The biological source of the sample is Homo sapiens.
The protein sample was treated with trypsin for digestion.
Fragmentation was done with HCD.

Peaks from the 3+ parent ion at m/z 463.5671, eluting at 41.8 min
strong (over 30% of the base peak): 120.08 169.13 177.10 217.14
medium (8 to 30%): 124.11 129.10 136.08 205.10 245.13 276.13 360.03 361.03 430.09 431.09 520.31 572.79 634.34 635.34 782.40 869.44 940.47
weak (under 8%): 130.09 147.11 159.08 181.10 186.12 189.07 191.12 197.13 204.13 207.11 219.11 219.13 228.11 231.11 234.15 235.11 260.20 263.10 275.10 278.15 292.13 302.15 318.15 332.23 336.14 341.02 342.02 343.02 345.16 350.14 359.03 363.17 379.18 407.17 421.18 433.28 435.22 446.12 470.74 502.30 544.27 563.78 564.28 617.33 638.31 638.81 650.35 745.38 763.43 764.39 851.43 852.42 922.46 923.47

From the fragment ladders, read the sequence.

Precursor m/z 463.5671 at 3+ works out to 1387.679 Da neutral mass.

y series, reading in from the C-terminus, initial value water plus a proton (19.018):
y1 147.11: +128.09 = K
y2 204.13: +57.02 = G
y3 332.23: +128.10 = K
y4 433.28: +101.05 = T
y5 520.31: +87.03 = S
y6 635.34: +115.03 = D
y7 782.40: +147.06 = F
y8 869.44: +87.04 = S
y9 940.47: +71.03 = A
Final y -> MH+: 448.22 = an unread stretch

b ladder (N-terminus first), start = proton (1.007):
b2 245.13: +244.12 = a gap (could be F + P, or L/I + M, in either order)
b3 302.15: +57.02 = G

The complement of y 940.47 lies 147.07 from b 302.15: F

The steps fix (244.12 Da)GFASFDSTKGK, where a mass stands for residues that they leave open.

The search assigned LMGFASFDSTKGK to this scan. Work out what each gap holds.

LM weighs 244.125, for the gap of 244.12.
Total: 1387.681 Da calculated, 1387.679 Da from the precursor.

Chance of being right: 99%
What each peak is:
ion	m/z
Imm-F	120.08
y(1)-H2O	129.10
y(1)-NH3	130.09
y(1)	147.11
internal AS	159.08
internal GF-CO	177.10
y(2)-H2O	186.12
internal MG	189.07
internal FA-CO	191.12
y(2)	204.13
internal GF	205.10
internal SF-CO	207.11
a(2)	217.14
internal FA	219.11
internal SF	235.11
b(2)	245.13
internal FD	263.10
internal GFA	276.13
b(3)	302.15
y(3)	332.23
internal MGF	336.14
internal SFD	350.14
internal GFAS	363.17
internal MGFA	407.17
y(4)	433.28
y(8)²⁺	435.22
y(9)²⁺	470.74
y(5)-H2O	502.30
y(5)	520.31
y(10)²⁺	544.27
y(11)-H2O²⁺	563.78
y(11)-H2O²⁺ 13C	564.28
y(11)²⁺	572.79
y(6)-H2O	617.33
y(6)	635.34
y(12)²⁺	638.31
y(12)²⁺ 13C	638.81
y(7)-H2O	764.39
y(7)	782.40
y(8)-H2O	851.43
y(8)-NH3	852.42
y(8)	869.44
y(9)-H2O	922.46
y(9)	940.47